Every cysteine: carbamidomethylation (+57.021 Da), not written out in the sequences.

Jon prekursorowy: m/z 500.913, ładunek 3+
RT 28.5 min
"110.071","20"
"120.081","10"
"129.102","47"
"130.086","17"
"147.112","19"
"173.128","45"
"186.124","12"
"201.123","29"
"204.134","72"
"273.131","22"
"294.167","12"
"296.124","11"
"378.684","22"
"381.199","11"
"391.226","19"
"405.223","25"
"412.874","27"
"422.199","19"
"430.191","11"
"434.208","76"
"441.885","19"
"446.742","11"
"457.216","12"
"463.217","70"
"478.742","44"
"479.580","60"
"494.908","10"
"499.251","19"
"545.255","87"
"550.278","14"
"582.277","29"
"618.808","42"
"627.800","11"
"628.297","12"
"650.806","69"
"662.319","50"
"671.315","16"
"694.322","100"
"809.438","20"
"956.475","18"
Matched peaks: 147.112 = y1, 204.134 = y2, 545.255 = y5, 273.131 = y5^2, 582.277 = y10^2, 650.806 = y11^2, 434.208 = y11^3, 694.322 = y12^2, 463.217 = y12^3, 201.123 = b2, 809.438 = b7, 405.223 = b7^2, 956.475 = b8, 478.742 = b8^2, 129.102 = y1-H2O, 130.086 = y1-NH3, 186.124 = y2-H2O, 430.191 = y4-H2O, 628.297 = y6-CH4SO, 550.278 = y10-CH4SO^2, 618.808 = y11-CH4SO^2, 173.128 = a2, 479.580 = precursor-CH4SO^3, 494.908 = precursor-H2O^3, 294.167 = int HR, 381.199 = int SHR, 110.071 = immonium H, 120.081 = immonium F
Best hit: LSHRPAFM(ox)PS(fo)EGK
Est. probability: 85%
Elemental formula: C65H101N19O20S | Intensity explained: 81% | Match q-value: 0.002 | Protein: Alpha-actinin-3 (Actn3, O88990) | Observed mass: 1499.717 Da | Order taken from the database: R4-F7, P9-E11

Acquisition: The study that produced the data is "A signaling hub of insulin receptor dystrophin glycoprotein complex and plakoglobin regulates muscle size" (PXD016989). In terms of species, the sample is from Mus musculus. The study asks how plakoglobin, the dystrophin glycoprotein complex and the insulin receptor form a signaling assembly that controls mouse skeletal muscle size. Plakoglobin-containing protein complexes from mouse muscle were purified by chromatography (gel filtration, anion exchange or 6His-plakoglobin pull-down), separated by SDS-PAGE and identified by mass spectrometry. Sample conditions: extract: anion exchange (Resource Q) protein complex fraction, SDS-PAGE lane in-gel digest. Proteolysis was carried out with trypsin. Note that the data were acquired on Q Exactive with HCD fragmentation.